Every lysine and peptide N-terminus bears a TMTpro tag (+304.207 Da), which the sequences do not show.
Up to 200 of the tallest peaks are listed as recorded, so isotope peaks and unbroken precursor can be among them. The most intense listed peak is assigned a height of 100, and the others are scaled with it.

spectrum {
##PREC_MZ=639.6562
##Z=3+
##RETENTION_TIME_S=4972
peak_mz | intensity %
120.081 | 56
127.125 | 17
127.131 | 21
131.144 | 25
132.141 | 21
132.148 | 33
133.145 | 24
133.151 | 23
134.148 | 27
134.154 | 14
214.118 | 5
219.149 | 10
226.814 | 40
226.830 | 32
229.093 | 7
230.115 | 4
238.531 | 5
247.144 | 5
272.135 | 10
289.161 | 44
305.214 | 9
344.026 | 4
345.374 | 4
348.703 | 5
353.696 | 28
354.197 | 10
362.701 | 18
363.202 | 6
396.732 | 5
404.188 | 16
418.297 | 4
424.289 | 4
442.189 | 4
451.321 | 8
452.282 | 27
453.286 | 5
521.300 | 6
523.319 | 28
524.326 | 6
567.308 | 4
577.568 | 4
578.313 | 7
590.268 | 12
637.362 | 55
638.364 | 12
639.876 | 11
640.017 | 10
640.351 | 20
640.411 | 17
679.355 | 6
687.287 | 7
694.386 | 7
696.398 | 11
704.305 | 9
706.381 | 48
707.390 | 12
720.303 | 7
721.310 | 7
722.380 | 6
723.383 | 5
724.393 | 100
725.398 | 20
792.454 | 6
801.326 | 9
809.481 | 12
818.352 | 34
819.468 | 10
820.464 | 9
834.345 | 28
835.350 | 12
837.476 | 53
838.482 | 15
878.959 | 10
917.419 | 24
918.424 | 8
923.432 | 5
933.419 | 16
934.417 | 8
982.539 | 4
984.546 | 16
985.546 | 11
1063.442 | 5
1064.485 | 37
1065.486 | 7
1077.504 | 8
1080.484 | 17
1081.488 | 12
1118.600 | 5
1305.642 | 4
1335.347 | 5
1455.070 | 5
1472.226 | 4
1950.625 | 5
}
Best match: unknown

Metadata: Digestion enzyme: trypsin. Instrument for these spectra: Orbitrap Fusion Lumos.